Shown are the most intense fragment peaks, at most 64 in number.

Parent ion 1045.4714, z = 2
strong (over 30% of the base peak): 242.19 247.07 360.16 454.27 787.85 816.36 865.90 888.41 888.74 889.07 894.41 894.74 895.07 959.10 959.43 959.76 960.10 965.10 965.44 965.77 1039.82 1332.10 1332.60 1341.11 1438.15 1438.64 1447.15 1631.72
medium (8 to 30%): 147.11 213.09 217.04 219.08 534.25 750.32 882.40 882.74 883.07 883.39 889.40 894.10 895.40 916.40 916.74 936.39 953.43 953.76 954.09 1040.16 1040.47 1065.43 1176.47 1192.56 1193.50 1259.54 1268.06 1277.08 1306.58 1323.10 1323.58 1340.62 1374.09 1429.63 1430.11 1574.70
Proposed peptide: DMIVGPGNLQEGESEGDSQK, probability 0.99
PTMs: none
Chemical formula: C84H136N24O36S
Theoretical neutral mass: 2088.9270 Da
Mass error: +0.6 ppm
Explained intensity: 23%
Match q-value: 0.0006
Neutral mass: 2088.928 Da
Peptide ends: one end was not made by the enzyme
Stretches of unproven order: D1-M2, P6-N8, G12-E13, S14-E15, G16-Q19
Explained peaks: 147.11: y1; 219.08: a2; 247.07: b2; 360.16: b3; 534.25: y5; 750.32: y7; 787.85: y15^2; 816.36: y16^2; 865.90: y17^2; 936.39: y9; 1065.43: y10; 1176.47: y11-17; 1193.50: y11; 1306.58: y12; 1323.58: b13-17; 1340.62: b13; 1574.70: y15; 1631.72: y16

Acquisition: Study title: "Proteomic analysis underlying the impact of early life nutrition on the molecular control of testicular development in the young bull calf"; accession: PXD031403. Sample: Bos taurus. Conditions of this sample: material: testes parenchyma. The peptides result from digestion with trypsin. These are HCD spectra acquired on Q Exactive.